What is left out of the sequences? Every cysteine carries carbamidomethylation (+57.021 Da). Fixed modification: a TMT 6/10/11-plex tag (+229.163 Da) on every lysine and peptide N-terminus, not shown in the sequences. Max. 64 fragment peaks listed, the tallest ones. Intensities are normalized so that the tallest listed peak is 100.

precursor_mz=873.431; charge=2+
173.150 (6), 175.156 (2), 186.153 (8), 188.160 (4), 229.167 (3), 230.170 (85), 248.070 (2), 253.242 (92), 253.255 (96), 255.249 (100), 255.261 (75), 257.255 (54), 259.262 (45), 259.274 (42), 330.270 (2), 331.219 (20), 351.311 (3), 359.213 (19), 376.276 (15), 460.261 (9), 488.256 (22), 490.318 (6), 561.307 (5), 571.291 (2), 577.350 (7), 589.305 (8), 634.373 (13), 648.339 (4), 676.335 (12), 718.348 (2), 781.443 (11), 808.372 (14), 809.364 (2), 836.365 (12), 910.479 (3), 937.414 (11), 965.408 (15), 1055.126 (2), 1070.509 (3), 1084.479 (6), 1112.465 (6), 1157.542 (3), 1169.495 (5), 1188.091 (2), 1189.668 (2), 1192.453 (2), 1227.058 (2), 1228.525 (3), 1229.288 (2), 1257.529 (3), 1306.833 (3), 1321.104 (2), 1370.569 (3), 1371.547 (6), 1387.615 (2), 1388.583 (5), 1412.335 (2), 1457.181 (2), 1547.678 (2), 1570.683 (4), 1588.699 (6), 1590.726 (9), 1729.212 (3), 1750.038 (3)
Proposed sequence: EETSCEFGSNK (0.90)
Modified residues: only the fixed ones
Monoisotopic mass: 1744.8344 Da
Organism: Mytilus galloprovincialis
Order not shown by the fragments: none
What each peak is:
173.150 6 none
175.156 2 none
186.153 8 none
188.160 4 none
229.167 3 none
230.170 85 tag ion
248.070 2 none
253.242 92 none
253.255 96 none
255.249 100 none
255.261 75 none
257.255 54 none
259.262 45 none
259.274 42 none
330.270 2 none
331.219 20 a1
351.311 3 none
359.213 19 b1
376.276 15 y1
460.261 9 a2
488.256 22 b2
490.318 6 y2
561.307 5 a3
571.291 2 b3-H2O
577.350 7 y3
589.305 8 b3
634.373 13 y4
648.339 4 a4
676.335 12 b4
718.348 2 none
781.443 11 y5
808.372 14 a5
809.364 2 none
836.365 12 b5
910.479 3 y6
937.414 11 a6
965.408 15 b6
1055.126 2 none
1070.509 3 y7
1084.479 6 a7
1112.465 6 b7
1157.542 3 y8
1169.495 5 b8
1188.091 2 none
1189.668 2 none
1192.453 2 none
1227.058 2 none
1228.525 3 none
1229.288 2 none
1257.529 3 none
1306.833 3 none
1321.104 2 none
1370.569 3 b10
1371.547 6 none
1387.615 2 none
1388.583 5 none
1412.335 2 none
1457.181 2 none
1547.678 2 none
1570.683 4 none
1588.699 6 none
1590.726 9 none
1729.212 3 none
1750.038 3 none

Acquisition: The origin of the sample is Mytilus galloprovincialis. Recorded for this sample: material: oocytes; multiplexed conditions: seawater control, DMSO 1.5 M, ethylene glycol 1.5 M, each cryoprotectant with flash freezing or monitored slow freezing; fraction: 2. Peptides were generated by digestion with trypsin. The mass spectrometer was LTQ Orbitrap Elite.